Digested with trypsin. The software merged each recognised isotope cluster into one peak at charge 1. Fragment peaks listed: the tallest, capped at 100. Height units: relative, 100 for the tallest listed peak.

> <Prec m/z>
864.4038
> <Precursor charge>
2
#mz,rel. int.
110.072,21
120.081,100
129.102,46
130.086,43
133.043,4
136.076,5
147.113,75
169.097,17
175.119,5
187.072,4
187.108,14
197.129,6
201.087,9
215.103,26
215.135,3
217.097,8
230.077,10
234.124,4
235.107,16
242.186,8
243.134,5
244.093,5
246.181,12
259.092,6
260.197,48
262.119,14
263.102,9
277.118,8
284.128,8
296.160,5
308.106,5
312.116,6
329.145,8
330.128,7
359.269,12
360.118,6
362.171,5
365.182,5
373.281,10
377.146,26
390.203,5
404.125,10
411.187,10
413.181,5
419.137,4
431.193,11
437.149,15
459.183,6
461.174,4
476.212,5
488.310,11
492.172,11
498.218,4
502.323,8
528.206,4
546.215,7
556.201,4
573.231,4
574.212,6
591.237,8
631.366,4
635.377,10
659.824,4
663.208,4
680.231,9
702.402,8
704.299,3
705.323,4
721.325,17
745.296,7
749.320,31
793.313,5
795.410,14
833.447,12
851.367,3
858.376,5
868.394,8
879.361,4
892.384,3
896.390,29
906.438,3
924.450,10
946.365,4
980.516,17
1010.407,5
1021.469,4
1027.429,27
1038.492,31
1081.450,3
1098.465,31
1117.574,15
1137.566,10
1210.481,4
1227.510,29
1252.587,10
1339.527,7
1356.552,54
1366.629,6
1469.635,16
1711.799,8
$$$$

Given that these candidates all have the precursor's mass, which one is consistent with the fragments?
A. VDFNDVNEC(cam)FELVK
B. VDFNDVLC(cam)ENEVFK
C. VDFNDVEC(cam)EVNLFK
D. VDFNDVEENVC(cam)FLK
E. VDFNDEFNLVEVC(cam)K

A, i.e. VDFNDVNEC(cam)FELVK. Count of matched b and y ions: 15 for A, 9 for B, 9 for C, 10 for D and 8 for E.

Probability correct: 99%
Peak identities: 147.113 [y1], 246.181 [y2], 359.269 [y3], 488.310 [y4], 635.377 [y5], 795.410 [y6], 924.450 [y7], 1038.492 [y8], 1137.566 [y9], 1252.587 [y10], 1366.629 [y11], 215.103 [b2], 362.171 [b3], 476.212 [b4], 591.237 [b5], 129.102 [y1-H2O], 130.086 [y1-NH3], 906.438 [y7-H2O], 1021.469 [y8-NH3], 459.183 [b4-NH3], 573.231 [b5-H2O], 574.212 [b5-NH3], 187.108 [a2], 329.145 [NDV internal], 377.146 [DFN internal], 390.203 [FEL internal], 404.125 [NEC(cam) internal], 419.137 [EC(cam)F-H2O internal], 437.149 [EC(cam)F internal], 492.172 [DFND internal], 120.081 [Imm-F], 133.043 [Imm-C(cam)]